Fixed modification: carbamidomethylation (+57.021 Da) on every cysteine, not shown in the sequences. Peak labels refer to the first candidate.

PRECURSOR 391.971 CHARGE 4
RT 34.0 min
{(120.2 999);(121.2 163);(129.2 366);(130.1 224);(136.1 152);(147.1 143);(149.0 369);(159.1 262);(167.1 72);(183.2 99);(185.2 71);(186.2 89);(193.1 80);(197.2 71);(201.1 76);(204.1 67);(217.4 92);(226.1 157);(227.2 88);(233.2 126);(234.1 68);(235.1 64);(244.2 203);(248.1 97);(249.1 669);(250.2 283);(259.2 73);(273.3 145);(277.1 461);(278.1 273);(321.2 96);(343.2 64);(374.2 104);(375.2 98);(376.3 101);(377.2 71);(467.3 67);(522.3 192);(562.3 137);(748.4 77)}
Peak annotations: 147.1: y(1) +K | 248.1: y(2) +T | 376.3: y(3) +K | 562.3: y(4) +W | 748.4: y(5) +W | 129.2: y(1)-H2O | 343.2: b(6)-H2O 2+ | 136.1: imm Y | 159.1: imm W
ID: LKGYQINWWKTK
Conf.: very strong, 98%
Elemental formula: C76H113N19O17
Theoretical neutral mass: 1563.8562 Da
Intensity explained: 20%
Bond coverage: 5 of 11
Protein match: Neural cell adhesion molecule L1-like protein (CHL1, O00533)
Position in protein: 842-853
Organism: Homo sapiens
Order not fixed by the main ion series: L1-N7

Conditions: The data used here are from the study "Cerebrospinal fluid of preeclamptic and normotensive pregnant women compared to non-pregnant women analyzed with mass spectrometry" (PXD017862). The sample material stems from Homo sapiens. CSF (1 mL) taken before anesthetic administration, centrifuged within one hour, stored at -80 °C; label-free LC-MS/MS on an Orbitrap Fusion Lumos. Conditions of this sample: material: cerebrospinal fluid; clinical group: non-pregnant. Proteolysis: trypsin. MS/MS on Orbitrap Fusion Lumos, fragmentation by HCD. Fragments were measured at unit resolution, so match them within 0.5 m/z.